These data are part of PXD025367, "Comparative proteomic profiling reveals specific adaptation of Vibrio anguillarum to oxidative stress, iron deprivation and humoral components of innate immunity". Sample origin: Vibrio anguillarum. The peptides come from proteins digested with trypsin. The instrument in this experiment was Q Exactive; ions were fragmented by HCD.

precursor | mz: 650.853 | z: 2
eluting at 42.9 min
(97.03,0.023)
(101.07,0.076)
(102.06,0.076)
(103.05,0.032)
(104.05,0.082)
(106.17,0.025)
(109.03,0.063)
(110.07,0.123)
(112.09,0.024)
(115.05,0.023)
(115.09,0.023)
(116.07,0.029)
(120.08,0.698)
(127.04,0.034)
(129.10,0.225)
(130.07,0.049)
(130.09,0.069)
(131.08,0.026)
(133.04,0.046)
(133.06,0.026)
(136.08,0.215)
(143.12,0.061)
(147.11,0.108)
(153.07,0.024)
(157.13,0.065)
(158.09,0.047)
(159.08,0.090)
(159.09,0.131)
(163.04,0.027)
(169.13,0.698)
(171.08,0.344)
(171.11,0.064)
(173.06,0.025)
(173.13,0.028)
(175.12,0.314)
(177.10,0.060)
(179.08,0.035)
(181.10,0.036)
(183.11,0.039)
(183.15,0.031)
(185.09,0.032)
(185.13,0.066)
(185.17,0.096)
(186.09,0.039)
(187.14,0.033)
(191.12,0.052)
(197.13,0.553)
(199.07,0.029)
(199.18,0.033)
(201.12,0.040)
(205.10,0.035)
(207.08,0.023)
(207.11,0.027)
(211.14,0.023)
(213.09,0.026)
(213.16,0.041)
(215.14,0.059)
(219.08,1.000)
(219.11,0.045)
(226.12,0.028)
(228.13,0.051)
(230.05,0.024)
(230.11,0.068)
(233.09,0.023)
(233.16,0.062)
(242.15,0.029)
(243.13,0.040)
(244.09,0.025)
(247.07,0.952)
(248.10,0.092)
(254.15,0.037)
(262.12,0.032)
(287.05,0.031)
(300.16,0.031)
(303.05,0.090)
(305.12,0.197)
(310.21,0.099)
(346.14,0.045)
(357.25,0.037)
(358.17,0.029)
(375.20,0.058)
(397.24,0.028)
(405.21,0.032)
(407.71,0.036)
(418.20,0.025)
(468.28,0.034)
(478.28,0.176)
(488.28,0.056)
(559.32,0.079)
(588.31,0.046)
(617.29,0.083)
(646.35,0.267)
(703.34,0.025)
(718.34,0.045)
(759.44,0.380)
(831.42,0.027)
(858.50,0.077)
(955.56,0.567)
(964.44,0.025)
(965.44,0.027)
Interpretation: DMVPVLSAIAER (firm)
Modifications: none; Bonds covered: 9 of 11; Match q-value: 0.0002; From protein: Outer membrane protein assembly factor BamC (bamC, A0ABD4QQV3); Order not shown by the fragments: D1-M2, A10-E11
Fragment matches: 219.08 is a2; 247.07 is b2; 955.56 is y9; 759.44 is y7; 175.12 is y1; 646.35 is y6; 478.28 is y9 2+; 310.21 is internal PVL; 104.05 is immonium M; 559.32 is y5; 858.50 is y8; 102.06 is immonium E; 375.20 is y3; 488.28 is y4; 158.09 is y1-NH3; 346.14 is b3; 468.28 is internal PVLSA; 358.17 is y3-NH3; 397.24 is internal PVLS; 112.09 is immonium R-NH3